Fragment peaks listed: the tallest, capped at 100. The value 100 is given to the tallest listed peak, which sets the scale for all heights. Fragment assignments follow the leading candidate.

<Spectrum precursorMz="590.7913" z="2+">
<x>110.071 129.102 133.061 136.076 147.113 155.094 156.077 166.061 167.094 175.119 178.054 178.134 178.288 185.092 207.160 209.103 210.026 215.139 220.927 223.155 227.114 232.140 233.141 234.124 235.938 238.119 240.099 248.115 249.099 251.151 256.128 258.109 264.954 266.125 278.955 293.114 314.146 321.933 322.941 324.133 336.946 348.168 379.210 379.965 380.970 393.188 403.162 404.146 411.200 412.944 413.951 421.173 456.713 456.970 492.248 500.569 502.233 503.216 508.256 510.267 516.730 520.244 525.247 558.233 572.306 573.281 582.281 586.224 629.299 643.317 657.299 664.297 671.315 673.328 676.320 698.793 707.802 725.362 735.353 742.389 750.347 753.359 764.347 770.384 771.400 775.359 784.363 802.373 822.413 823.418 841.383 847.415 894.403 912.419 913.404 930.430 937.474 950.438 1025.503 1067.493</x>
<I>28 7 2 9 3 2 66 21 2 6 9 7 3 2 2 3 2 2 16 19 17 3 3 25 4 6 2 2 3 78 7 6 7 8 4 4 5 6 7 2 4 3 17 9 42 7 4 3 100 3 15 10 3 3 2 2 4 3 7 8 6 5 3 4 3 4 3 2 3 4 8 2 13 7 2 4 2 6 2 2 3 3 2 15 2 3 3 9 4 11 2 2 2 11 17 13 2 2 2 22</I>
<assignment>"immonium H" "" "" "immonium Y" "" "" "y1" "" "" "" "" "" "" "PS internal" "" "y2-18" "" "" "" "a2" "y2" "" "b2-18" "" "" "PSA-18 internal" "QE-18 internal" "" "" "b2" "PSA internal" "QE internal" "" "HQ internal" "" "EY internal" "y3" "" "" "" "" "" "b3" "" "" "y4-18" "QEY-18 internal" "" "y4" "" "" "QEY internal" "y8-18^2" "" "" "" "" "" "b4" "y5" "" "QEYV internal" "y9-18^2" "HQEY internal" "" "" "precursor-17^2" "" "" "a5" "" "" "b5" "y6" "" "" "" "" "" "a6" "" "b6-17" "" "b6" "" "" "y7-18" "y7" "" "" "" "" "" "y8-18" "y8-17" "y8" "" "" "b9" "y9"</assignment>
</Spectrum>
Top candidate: LHQEYVPSAH (near certain)
Modified residues: none
Calculated monoisotopic mass: 1179.5673 Da
Precursor mass error: +0.7 ppm
Share of listed intensity explained: 64%
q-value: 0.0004
Organism: Mus musculus
Stretches of unproven order: none

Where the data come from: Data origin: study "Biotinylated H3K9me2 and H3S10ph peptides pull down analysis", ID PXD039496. Sampled organism(s): Mus musculus. Biotinylated peptides bound to streptavidin magnetic beads, incubated with RIPA cell lysate, washed, on-bead trypsin digestion. Sample details: strain: EGFP-SSC cell line; material: spermatogonial stem cell lysate; treatment: H3K9me2 peptide bait; time: 48 h differentiation co-culture; extract: biotin-streptavidin peptide pull-down, on-bead digest. Cleaved with trypsin. Instrument: Orbitrap Fusion Lumos. Fragment peaks have been charge-reduced to 1+ wherever their charge could be determined.